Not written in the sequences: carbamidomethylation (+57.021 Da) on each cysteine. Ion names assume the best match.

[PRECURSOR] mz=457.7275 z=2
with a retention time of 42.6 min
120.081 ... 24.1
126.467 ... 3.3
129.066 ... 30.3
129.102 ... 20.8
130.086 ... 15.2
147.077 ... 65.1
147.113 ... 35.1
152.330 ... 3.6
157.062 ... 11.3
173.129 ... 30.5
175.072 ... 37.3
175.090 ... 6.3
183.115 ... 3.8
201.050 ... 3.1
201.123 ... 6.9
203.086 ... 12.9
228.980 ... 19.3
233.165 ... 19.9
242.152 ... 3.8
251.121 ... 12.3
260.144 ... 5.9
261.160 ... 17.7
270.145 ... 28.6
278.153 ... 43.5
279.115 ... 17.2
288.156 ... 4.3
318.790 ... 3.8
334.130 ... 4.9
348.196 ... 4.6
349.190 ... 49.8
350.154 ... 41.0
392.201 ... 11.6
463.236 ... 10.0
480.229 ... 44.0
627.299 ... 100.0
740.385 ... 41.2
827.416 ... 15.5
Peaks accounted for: y1 at 147.113, y2 at 278.153, y3 at 349.190, y4 at 480.229, y5 at 627.299, y6 at 740.385, y7 at 827.416, b2 at 175.072, b3 at 288.156, y1-H2O at 129.102, y1-NH3 at 130.086, y2-H2O at 260.144, b2-H2O at 157.062, b3-H2O at 270.145, a2 at 147.077, int SL-CO at 173.129, int MA-CO at 175.090, int SL-H2O at 183.115, int SL at 201.123, int MA at 203.086, int LF-CO at 233.165, int FM-CO at 251.121, int LF at 261.160, int FM at 279.115, int FMA at 350.154, int LFM at 392.201, int LFMA at 463.236, imm. F at 120.081
First choice: SSLFMAMK
Chance of being right: 99%
Mods: none
Formula: C40H67N9O11S2
Theoretical neutral mass: 913.4401 Da
Share of listed intensity explained: 91%
Order not fixed by the main ion series: none

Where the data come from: Sample conditions: organism: Metallosphaera javensis; material: whole cells; treatment: none (host monoculture). The digest was prepared with trypsin. The instrument was Orbitrap Exploris 480, and the fragmentation method was HCD.